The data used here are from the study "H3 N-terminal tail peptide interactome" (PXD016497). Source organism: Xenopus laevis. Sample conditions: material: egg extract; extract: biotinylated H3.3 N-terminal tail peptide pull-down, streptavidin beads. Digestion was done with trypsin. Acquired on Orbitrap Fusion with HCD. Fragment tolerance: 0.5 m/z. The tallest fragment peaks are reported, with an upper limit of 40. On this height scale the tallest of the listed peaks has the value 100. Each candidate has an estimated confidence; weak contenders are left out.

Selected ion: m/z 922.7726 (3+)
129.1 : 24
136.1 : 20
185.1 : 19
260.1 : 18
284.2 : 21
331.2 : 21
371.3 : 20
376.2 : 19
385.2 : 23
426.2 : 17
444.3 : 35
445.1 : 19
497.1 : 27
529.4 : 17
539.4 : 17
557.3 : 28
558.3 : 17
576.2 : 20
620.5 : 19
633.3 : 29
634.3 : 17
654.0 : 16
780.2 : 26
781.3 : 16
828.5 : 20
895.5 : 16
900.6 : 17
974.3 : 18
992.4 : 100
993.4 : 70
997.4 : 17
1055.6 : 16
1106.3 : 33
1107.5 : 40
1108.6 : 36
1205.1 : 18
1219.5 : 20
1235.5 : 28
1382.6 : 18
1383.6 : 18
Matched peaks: {"376.2": "y4", "576.2": "y6 +SL", "633.3": "y7 +G", "780.2": "y8 +F", "895.5": "y9 +D", "992.4": "y10 +P", "1107.5": "y11 +D", "1235.5": "y12 +Q", "1382.6": "y13 +F", "331.2": "b4", "444.3": "b5 +L", "557.3": "b6 +I", "974.3": "y10-H2O", "426.2": "b5-H2O", "781.3": "y8 13C", "993.4": "y10 13C", "1383.6": "y13 13C"}
Possible peptides:
1. ASGDLIPWTVSEQFQDPDFGSLSGGR, high
Elemental formula: C122H180N32O42
Calculated mass: 2765.2933 Da
Cleavages seen: 12 of 25
Residues whose order the peaks leave open: A1-D4, P7-Q13, S21-L22, S23-R26